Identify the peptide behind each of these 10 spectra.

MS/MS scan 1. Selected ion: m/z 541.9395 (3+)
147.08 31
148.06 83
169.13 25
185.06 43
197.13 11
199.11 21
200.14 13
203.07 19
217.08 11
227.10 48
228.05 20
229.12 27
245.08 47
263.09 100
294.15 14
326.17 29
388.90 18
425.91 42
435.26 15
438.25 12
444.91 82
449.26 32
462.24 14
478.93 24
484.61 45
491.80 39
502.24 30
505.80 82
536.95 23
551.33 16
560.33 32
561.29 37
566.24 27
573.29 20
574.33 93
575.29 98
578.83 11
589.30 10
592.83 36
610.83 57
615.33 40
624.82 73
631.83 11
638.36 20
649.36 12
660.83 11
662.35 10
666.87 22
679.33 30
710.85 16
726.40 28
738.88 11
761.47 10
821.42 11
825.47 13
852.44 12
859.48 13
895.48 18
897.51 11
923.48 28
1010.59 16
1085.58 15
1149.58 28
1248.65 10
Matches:
1. VGTKRYM[Oxidation]APEVLDE: highly likely, 90%
Mods: oxidation on M7 | Residues whose order the peaks leave open: V1-M7, P9-E10
Peak identities:
147.08 31 ?
148.06 83 y1
169.13 25 ?
185.06 43 ?
197.13 11 ?
199.11 21 ?
200.14 13 ?
203.07 19 ?
217.08 11 ?
227.10 48 ?
228.05 20 ?
229.12 27 ?
245.08 47 y2-H2O
263.09 100 y2
294.15 14 ?
326.17 29 internal PEV
388.90 18 ?
425.91 42 ?
435.26 15 ?
438.25 12 ?
444.91 82 ?
449.26 32 ?
462.24 14 b8^2
478.93 24 ?
484.61 45 ?
491.80 39 ?
502.24 30 ?
505.80 82 ?
536.95 23 ?
551.33 16 ?
560.33 32 ?
561.29 37 ?
566.24 27 ?
573.29 20 ?
574.33 93 ?
575.29 98 b10^2
578.83 11 ?
589.30 10 ?
592.83 36 ?
610.83 57 ?
615.33 40 ?
624.82 73 b11^2
631.83 11 ?
638.36 20 ?
649.36 12 ?
660.83 11 ?
662.35 10 ?
666.87 22 ?
679.33 30 ?
710.85 16 ?
726.40 28 ?
738.88 11 b13^2
761.47 10 ?
821.42 11 ?
825.47 13 ?
852.44 12 b7
859.48 13 b8-CH4SO
895.48 18 a8
897.51 11 ?
923.48 28 b8
1010.59 16 ?
1085.58 15 b10-CH4SO
1149.58 28 b10
1248.65 10 b11

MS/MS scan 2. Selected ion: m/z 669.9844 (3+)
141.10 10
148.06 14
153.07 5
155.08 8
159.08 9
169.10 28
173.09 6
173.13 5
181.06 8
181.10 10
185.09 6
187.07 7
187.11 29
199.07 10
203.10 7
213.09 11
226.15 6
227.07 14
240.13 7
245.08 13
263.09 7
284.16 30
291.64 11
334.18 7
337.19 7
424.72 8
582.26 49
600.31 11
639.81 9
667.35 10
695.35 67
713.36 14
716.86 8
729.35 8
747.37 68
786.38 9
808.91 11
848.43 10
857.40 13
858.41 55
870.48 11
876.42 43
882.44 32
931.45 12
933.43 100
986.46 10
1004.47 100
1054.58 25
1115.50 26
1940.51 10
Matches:
1. EDAQRLYQAGEGRLGTDE: highly likely, 90%
Mods: none | Protein: Annexin A7 (Anxa7, Q07076) | Location: 319-336 | Residues whose order the peaks leave open: E1-D2, A3-L6, G10-E11, G12-T16
Peak identities:
141.10 10 ?
148.06 14 y1
153.07 5 ?
155.08 8 ?
159.08 9 internal GT
169.10 28 ?
173.09 6 ?
173.13 5 ?
181.06 8 ?
181.10 10 ?
185.09 6 ?
187.07 7 internal DA
187.11 29 ?
199.07 10 ?
203.10 7 ?
213.09 11 ?
226.15 6 ?
227.07 14 b2-H2O
240.13 7 ?
245.08 13 b2
263.09 7 y2
284.16 30 ?
291.64 11 b5-H2O^2
334.18 7 ?
337.19 7 ?
424.72 8 ?
582.26 49 b5-H2O
600.31 11 ?
639.81 9 ?
667.35 10 ?
695.35 67 b6-H2O
713.36 14 b6
716.86 8 ?
729.35 8 y7-H2O
747.37 68 y7
786.38 9 ?
808.91 11 ?
848.43 10 a7
857.40 13 ?
858.41 55 b7-H2O
870.48 11 ?
876.42 43 b7
882.44 32 y16^2
931.45 12 y17-NH3^2
933.43 100 y9
986.46 10 b8-H2O
1004.47 100 b8
1054.58 25 ?
1115.50 26 b10-NH3
1940.51 10 ?

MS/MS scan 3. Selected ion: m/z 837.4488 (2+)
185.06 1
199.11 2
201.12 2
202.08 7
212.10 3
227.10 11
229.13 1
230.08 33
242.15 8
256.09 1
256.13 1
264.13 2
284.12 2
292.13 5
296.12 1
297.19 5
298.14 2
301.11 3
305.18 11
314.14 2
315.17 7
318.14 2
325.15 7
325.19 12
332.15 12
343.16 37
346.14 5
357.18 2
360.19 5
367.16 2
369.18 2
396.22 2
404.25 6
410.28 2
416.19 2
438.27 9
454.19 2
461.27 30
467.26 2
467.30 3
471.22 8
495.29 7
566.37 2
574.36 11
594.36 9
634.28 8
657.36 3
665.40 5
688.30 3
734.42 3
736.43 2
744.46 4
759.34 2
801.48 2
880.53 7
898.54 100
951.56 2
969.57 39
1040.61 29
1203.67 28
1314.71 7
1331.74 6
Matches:
1. NDLQYAAPGGLIGVGTK: almost certain, 99%
Mods: none | Residues whose order the peaks leave open: N1-D2, G10-L11, G15-K17
Peak identities:
185.06 1 ?
199.11 2 ?
201.12 2 ?
202.08 7 a2
212.10 3 internal PGG
227.10 11 ?
229.13 1 ?
230.08 33 b2
242.15 8 internal LQ
256.09 1 ?
256.13 1 ?
264.13 2 internal QY-CO
284.12 2 ?
292.13 5 internal QY
296.12 1 ?
297.19 5 ?
298.14 2 ?
301.11 3 ?
305.18 11 y3
314.14 2 ?
315.17 7 a3
318.14 2 ?
325.15 7 b3-H2O
325.19 12 internal PGGL
332.15 12 ?
343.16 37 b3
346.14 5 ?
357.18 2 internal DLQ
360.19 5 ?
367.16 2 ?
369.18 2 ?
396.22 2 ?
404.25 6 y4
410.28 2 ?
416.19 2 ?
438.27 9 internal PGGLI
454.19 2 b4-NH3
461.27 30 y5
467.26 2 ?
467.30 3 ?
471.22 8 b4
495.29 7 internal PGGLIG
566.37 2 ?
574.36 11 y6
594.36 9 ?
634.28 8 b5
657.36 3 y14-H2O^2
665.40 5 ?
688.30 3 b6-NH3
734.42 3 ?
736.43 2 ?
744.46 4 y8
759.34 2 b7-NH3
801.48 2 y9
880.53 7 y10-H2O
898.54 100 y10
951.56 2 y11-H2O
969.57 39 y11
1040.61 29 y12
1203.67 28 y13
1314.71 7 y14-NH3
1331.74 6 y14

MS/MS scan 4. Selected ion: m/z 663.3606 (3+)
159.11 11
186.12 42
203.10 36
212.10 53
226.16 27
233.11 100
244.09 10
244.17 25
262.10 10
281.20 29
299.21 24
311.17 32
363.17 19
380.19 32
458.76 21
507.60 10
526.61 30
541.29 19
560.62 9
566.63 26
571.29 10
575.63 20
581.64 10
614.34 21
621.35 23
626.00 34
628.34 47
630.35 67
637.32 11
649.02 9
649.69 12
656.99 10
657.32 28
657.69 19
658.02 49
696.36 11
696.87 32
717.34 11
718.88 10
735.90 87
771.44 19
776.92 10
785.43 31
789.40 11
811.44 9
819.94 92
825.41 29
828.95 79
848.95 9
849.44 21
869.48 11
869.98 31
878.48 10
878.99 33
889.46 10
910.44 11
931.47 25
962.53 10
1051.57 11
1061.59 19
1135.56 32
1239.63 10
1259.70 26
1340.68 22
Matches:
1. GKLTGMAFRVPTPNVSVVD: almost certain, 99%
Mods: none | Residues whose order the peaks leave open: G1-K2, T4-R9, P11-T12, P13-N14, V18-D19
Peak identities:
159.11 11 ?
186.12 42 b2
203.10 36 ?
212.10 53 internal PN
226.16 27 ?
233.11 100 y2
244.09 10 ?
244.17 25 ?
262.10 10 ?
281.20 29 b3-H2O
299.21 24 b3
311.17 32 internal PNV
363.17 19 ?
380.19 32 ?
458.76 21 ?
507.60 10 ?
526.61 30 ?
541.29 19 ?
560.62 9 ?
566.63 26 ?
571.29 10 b6-NH3
575.63 20 ?
581.64 10 ?
614.34 21 ?
621.35 23 b12-H2O^2
626.00 34 ?
628.34 47 ?
630.35 67 b12^2
637.32 11 ?
649.02 9 ?
649.69 12 ?
656.99 10 ?
657.32 28 ?
657.69 19 ?
658.02 49 ?
696.36 11 ?
696.87 32 ?
717.34 11 ?
718.88 10 ?
735.90 87 b14^2
771.44 19 ?
776.92 10 b15-NH3^2
785.43 31 b15^2
789.40 11 b8-NH3
811.44 9 ?
819.94 92 b16-H2O^2
825.41 29 ?
828.95 79 b16^2
848.95 9 ?
849.44 21 ?
869.48 11 b17-H2O^2
869.98 31 b17-NH3^2
878.48 10 b17^2
878.99 33 ?
889.46 10 ?
910.44 11 ?
931.47 25 ?
962.53 10 b9
1051.57 11 ?
1061.59 19 b10
1135.56 32 ?
1239.63 10 ?
1259.70 26 b12
1340.68 22 ?

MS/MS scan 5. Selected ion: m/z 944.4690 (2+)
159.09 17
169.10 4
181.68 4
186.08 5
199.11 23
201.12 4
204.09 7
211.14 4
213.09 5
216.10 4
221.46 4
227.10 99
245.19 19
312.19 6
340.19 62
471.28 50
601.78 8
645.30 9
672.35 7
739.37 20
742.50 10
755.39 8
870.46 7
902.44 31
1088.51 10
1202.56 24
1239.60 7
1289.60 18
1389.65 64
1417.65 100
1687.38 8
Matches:
1. LGRPDAEYWNSQPEIL: highly likely, 90%
Mods: none | Residues whose order the peaks leave open: L1-E7, P13-E14
Peak identities:
159.09 17 imm. W
169.10 4 ?
181.68 4 ?
186.08 5 ?
199.11 23 internal PE-CO
201.12 4 ?
204.09 7 ?
211.14 4 ?
213.09 5 internal PD
216.10 4 internal SQ
221.46 4 ?
227.10 99 internal PE
245.19 19 y2
312.19 6 ?
340.19 62 internal PEI
471.28 50 y4
601.78 8 b10^2
645.30 9 b11^2
672.35 7 ?
739.37 20 b7
742.50 10 ?
755.39 8 ?
870.46 7 ?
902.44 31 b8
1088.51 10 b9
1202.56 24 b10
1239.60 7 ?
1289.60 18 b11
1389.65 64 a12
1417.65 100 b12
1687.38 8 ?

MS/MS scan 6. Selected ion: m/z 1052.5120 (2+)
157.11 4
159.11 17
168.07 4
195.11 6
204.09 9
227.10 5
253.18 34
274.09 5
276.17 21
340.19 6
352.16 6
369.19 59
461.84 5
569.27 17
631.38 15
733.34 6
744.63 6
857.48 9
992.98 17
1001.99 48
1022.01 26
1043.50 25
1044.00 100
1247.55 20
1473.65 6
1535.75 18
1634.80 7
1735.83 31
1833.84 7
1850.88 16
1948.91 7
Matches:
1. RPDAEYWNSQPEILERT: highly likely, 90%
Mods: none | Residues whose order the peaks leave open: R1-P2, A4-E5, Y6-Q10, P11-E12, I13-E15
Peak identities:
157.11 4 ?
159.11 17 ?
168.07 4 ?
195.11 6 ?
204.09 9 ?
227.10 5 internal PE
253.18 34 ?
274.09 5 ?
276.17 21 y2
340.19 6 internal PEI
352.16 6 b3-NH3
369.19 59 b3
461.84 5 ?
569.27 17 b5
631.38 15 y5
733.34 6 ?
744.63 6 ?
857.48 9 y7
992.98 17 b16^2
1001.99 48 ?
1022.01 26 ?
1043.50 25 parent-H2O^2
1044.00 100 parent-NH3^2
1247.55 20 b10
1473.65 6 b12
1535.75 18 y12
1634.80 7 ?
1735.83 31 y14
1833.84 7 y15-NH3
1850.88 16 y15
1948.91 7 ?

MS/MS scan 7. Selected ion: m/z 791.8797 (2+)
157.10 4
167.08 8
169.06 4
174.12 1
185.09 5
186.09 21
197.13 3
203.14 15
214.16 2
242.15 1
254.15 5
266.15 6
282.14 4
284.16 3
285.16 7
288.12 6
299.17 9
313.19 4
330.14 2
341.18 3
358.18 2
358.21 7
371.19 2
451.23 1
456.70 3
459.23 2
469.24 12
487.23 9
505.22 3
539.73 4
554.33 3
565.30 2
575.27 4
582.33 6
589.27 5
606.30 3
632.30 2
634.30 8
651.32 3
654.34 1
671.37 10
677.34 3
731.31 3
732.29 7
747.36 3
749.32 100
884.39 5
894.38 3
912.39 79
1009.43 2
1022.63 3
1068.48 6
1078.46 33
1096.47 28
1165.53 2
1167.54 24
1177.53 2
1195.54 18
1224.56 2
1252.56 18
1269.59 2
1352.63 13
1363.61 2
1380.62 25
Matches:
1. RSNEFDYPSVGQLA: almost certain, 99%
Mods: none | Protein: Integrin beta-2 (Itgb2, P11835) | Location: 296-309 | Residues whose order the peaks leave open: R1-N3
Peak identities:
157.10 4 internal VG
167.08 8 internal PS-H2O
169.06 4 ?
174.12 1 ?
185.09 5 internal PS
186.09 21 internal GQ
197.13 3 ?
203.14 15 y2
214.16 2 internal QL-CO
242.15 1 internal QL
254.15 5 ?
266.15 6 internal PSV-H2O
282.14 4 ?
284.16 3 internal PSV
285.16 7 internal VGQ
288.12 6 ?
299.17 9 internal GQL
313.19 4 y3-H2O
330.14 2 ?
341.18 3 internal PSVG
358.18 2 b3
358.21 7 ?
371.19 2 y4-NH3
451.23 1 ?
456.70 3 b7^2
459.23 2 a4
469.24 12 internal PSVGQ
487.23 9 b4
505.22 3 b8^2
539.73 4 b9-H2O^2
554.33 3 ?
565.30 2 ?
575.27 4 ?
582.33 6 internal PSVGQL
589.27 5 b10-H2O^2
606.30 3 a5
632.30 2 ?
634.30 8 b5
651.32 3 ?
654.34 1 y7-NH3
671.37 10 y7
677.34 3 ?
731.31 3 b6-H2O
732.29 7 b6-NH3
747.36 3 b13^2
749.32 100 b6
884.39 5 a7
894.38 3 b7-H2O
912.39 79 b7
1009.43 2 b8
1022.63 3 ?
1068.48 6 a9
1078.46 33 b9-H2O
1096.47 28 b9
1165.53 2 ?
1167.54 24 a10
1177.53 2 b10-H2O
1195.54 18 b10
1224.56 2 a11
1252.56 18 b11
1269.59 2 ?
1352.63 13 a12
1363.61 2 ?
1380.62 25 b12

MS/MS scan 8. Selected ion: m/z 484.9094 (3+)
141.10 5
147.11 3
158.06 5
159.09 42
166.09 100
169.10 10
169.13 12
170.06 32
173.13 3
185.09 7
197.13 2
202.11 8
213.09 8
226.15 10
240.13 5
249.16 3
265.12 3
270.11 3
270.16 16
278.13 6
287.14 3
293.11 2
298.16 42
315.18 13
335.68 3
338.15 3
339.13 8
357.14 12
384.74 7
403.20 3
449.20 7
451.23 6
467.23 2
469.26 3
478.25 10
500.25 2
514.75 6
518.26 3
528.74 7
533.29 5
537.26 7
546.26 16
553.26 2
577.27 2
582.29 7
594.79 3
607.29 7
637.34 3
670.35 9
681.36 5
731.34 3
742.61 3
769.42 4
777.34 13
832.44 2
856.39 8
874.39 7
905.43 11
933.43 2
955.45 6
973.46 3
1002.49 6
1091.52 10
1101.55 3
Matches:
1. WKYEKPDGSPVF: almost certain, 99%
Mods: none | Protein: CD166 antigen (Alcam, Q61490) | Location: 56-67 | Residues whose order the peaks leave open: W1-K2, K5-P6, D7-S9
Peak identities:
141.10 5 ?
147.11 3 ?
158.06 5 ?
159.09 42 imm. W
166.09 100 y1
169.10 10 ?
169.13 12 internal PV-CO
170.06 32 ?
173.13 3 ?
185.09 7 internal SP
197.13 2 internal PV
202.11 8 ?
213.09 8 internal PD
226.15 10 internal KP
240.13 5 ?
249.16 3 ?
265.12 3 internal YE-CO
270.11 3 internal PDG
270.16 16 ?
278.13 6 ?
287.14 3 ?
293.11 2 internal YE
298.16 42 b2-NH3
315.18 13 b2
335.68 3 ?
338.15 3 ?
339.13 8 ?
357.14 12 internal PDGS
384.74 7 ?
403.20 3 ?
449.20 7 ?
451.23 6 ?
467.23 2 ?
469.26 3 ?
478.25 10 b3
500.25 2 ?
514.75 6 ?
518.26 3 internal YEKP
528.74 7 ?
533.29 5 ?
537.26 7 b9-H2O^2
546.26 16 b9^2
553.26 2 internal PDGSPV
577.27 2 ?
582.29 7 ?
594.79 3 b10^2
607.29 7 b4
637.34 3 ?
670.35 9 ?
681.36 5 ?
731.34 3 ?
742.61 3 ?
769.42 4 ?
777.34 13 ?
832.44 2 b6
856.39 8 ?
874.39 7 ?
905.43 11 ?
933.43 2 ?
955.45 6 ?
973.46 3 ?
1002.49 6 ?
1091.52 10 b9
1101.55 3 ?

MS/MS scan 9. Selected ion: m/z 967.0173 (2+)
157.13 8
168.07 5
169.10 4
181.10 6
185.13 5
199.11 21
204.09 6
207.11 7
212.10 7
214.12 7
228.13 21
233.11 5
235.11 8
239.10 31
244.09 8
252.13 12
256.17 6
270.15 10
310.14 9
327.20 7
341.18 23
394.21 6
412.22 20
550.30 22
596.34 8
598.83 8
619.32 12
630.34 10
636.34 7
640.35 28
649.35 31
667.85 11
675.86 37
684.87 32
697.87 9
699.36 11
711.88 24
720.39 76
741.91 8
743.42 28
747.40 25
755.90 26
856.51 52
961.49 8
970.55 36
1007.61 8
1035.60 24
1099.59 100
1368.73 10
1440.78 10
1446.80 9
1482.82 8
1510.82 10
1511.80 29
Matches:
1. LNVM[Oxidation]RIINEPTAAAIAYG: almost certain, 99%
Mods: oxidation on M4 | Protein: Endoplasmic reticulum chaperone BiP (Hspa5, P20029) | Location: 194-211 | Residues whose order the peaks leave open: L1-N2, M4-R5, Y17-G18
Peak identities:
157.13 8 internal AI-CO
168.07 5 ?
169.10 4 ?
181.10 6 internal PT-H2O
185.13 5 internal AI
199.11 21 internal PT
204.09 6 ?
207.11 7 internal AY-CO
212.10 7 ?
214.12 7 internal NV
228.13 21 b2
233.11 5 ?
235.11 8 internal AY
239.10 31 y2
244.09 8 internal NE
252.13 12 internal PTA-H2O
256.17 6 internal AAI
270.15 10 internal PTA
310.14 9 y3
327.20 7 b3
341.18 23 internal PTAA
394.21 6 ?
412.22 20 internal PTAAA
550.30 22 b9^2
596.34 8 ?
598.83 8 b10^2
619.32 12 ?
630.34 10 b5
636.34 7 y7
640.35 28 b11-H2O^2
649.35 31 b11^2
667.85 11 ?
675.86 37 b12-H2O^2
684.87 32 b12^2
697.87 9 ?
699.36 11 ?
711.88 24 b13-NH3^2
720.39 76 b13^2
741.91 8 ?
743.42 28 b6
747.40 25 b14-NH3^2
755.90 26 b14^2
856.51 52 b7
961.49 8 ?
970.55 36 b8
1007.61 8 ?
1035.60 24 b9-CH4SO
1099.59 100 b9
1368.73 10 b12
1440.78 10 ?
1446.80 9 ?
1482.82 8 a14
1510.82 10 b14
1511.80 29 ?

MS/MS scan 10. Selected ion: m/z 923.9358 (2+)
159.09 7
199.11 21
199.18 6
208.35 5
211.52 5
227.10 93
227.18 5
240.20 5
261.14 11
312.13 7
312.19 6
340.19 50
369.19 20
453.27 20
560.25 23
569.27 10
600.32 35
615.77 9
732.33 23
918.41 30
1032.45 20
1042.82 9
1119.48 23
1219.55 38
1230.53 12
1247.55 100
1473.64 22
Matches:
1. RPDAEYWNSQPEILE: almost certain, 99%
Mods: none | Residues whose order the peaks leave open: R1-D3, A4-E5, P11-E12, L14-E15
Peak identities:
159.09 7 imm. W
199.11 21 internal PE-CO
199.18 6 internal IL-CO
208.35 5 ?
211.52 5 ?
227.10 93 internal PE
227.18 5 internal IL
240.20 5 ?
261.14 11 y2
312.13 7 ?
312.19 6 ?
340.19 50 internal PEI
369.19 20 b3
453.27 20 internal PEIL
560.25 23 b9^2
569.27 10 b5
600.32 35 y5
615.77 9 b10-NH3^2
732.33 23 b6
918.41 30 b7
1032.45 20 b8
1042.82 9 ?
1119.48 23 b9
1219.55 38 a10
1230.53 12 ?
1247.55 100 b10
1473.64 22 b12

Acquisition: Sample preparation did not include digestion with a protease. Data were collected on Q Exactive.